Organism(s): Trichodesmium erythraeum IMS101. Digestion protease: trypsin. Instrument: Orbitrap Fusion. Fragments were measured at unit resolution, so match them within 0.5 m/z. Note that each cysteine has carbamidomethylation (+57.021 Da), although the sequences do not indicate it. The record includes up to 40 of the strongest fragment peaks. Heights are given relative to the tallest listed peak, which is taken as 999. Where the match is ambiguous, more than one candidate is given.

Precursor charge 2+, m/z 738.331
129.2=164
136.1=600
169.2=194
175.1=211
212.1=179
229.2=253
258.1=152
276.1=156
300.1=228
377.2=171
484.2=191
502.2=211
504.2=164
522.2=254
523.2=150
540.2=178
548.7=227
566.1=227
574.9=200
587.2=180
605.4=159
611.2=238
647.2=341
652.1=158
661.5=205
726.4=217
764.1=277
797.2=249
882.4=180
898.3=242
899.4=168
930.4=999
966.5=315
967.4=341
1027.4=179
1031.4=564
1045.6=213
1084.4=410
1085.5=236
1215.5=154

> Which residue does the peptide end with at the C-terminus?
It is lysine (K).

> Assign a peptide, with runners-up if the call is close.
LDYGETADSFTEK [0.99]

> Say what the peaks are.
imm. Y = 136.1, y(10) = 1084.4, b(2) = 229.2, y(7) = 797.2, y(8) = 898.3, y(5) = 611.2, y(10) M+1 = 1085.5, y(6) = 726.4, y(9) = 1027.4, y(3) = 377.2, y(8) M+1 = 899.4, y(2) = 276.1, y(2)-H2O = 258.1